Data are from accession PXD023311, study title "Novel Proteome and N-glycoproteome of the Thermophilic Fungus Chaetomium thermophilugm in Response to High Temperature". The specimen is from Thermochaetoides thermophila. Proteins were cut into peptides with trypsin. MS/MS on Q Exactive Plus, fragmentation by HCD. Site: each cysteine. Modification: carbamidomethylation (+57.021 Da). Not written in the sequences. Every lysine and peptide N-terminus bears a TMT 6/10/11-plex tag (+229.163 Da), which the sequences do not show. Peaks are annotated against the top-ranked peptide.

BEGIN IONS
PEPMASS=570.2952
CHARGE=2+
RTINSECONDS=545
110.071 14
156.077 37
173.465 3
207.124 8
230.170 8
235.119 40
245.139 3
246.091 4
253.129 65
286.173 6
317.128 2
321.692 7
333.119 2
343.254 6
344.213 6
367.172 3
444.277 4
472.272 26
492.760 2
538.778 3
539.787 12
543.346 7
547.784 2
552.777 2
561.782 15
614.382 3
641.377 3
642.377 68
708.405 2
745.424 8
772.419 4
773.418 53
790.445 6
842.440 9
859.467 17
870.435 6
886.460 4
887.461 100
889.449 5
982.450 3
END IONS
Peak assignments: y1 = 156.077; y2 = 253.129; y3 = 367.172; b1 = 344.213; b2 = 472.272; b4 = 642.377; b5 = 773.418; b6 = 887.461; y2-H2O = 235.119; b6-NH3 = 870.435; a2 = 444.277; a3 = 543.346; a4 = 614.382; a5 = 745.424; a6 = 859.467; precursor-NH3^2 = 561.782; MN internal = 246.091; AMN internal = 317.128; immonium H = 110.071; tag ion = 230.170
Ranked matches:
* NQVAMNPH | high
Modifications: only the fixed ones | Molecular formula: C45[13C]4H79N14[15N]O14S | Calculated monoisotopic mass: 1138.5756 Da | Precursor mass error: +0.2 ppm | Cleavages seen: 6 of 7 | Source protein: Heat shock protein 70-like protein (CTHT_0007430, G0RYP6) | Position in protein: 55-62 | Species: Chaetomium thermophilum | Measured neutral mass: 1138.576 Da | Specificity: one end was not made by the enzyme | Order taken from the database: V3-A4